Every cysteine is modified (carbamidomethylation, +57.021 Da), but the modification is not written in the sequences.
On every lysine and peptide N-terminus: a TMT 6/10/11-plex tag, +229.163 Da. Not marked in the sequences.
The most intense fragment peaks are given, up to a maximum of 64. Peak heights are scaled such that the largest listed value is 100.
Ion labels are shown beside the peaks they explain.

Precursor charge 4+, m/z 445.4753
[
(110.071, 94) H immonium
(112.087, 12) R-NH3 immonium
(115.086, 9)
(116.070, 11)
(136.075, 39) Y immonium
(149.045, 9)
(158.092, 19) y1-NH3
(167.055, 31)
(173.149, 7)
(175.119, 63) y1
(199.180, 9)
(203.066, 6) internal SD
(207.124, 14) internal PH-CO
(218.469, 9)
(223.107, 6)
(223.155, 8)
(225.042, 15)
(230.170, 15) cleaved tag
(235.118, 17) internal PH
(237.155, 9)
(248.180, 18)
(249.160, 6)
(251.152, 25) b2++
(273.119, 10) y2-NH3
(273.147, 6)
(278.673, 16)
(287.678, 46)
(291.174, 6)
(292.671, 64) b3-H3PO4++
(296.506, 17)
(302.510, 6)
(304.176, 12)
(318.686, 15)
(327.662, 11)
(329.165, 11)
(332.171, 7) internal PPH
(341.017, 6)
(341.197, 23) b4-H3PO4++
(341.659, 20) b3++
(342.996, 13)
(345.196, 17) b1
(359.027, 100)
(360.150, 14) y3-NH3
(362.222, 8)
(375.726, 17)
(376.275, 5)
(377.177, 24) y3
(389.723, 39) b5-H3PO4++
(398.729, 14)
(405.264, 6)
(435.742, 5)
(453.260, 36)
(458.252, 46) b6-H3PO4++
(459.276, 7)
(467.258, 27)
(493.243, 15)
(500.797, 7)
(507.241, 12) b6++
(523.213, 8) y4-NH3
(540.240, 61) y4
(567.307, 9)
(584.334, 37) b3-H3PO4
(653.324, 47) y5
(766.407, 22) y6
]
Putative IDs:
1. DRT[+79.9663]PPHLLYSDR (confidence 0.99)
Modified residues: phosphorylation on T3
Precursor mass error: +0.3 ppm
Bond coverage: 8 of 11
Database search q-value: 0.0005
Taxon: Homo sapiens
Precursor neutral mass: 1777.872 Da

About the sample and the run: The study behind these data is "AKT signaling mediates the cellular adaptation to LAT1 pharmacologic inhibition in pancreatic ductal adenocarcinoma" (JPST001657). Sampled organism(s): Homo sapiens. The proteins were cleaved with trypsin. Mass spectrometer used: Q Exactive.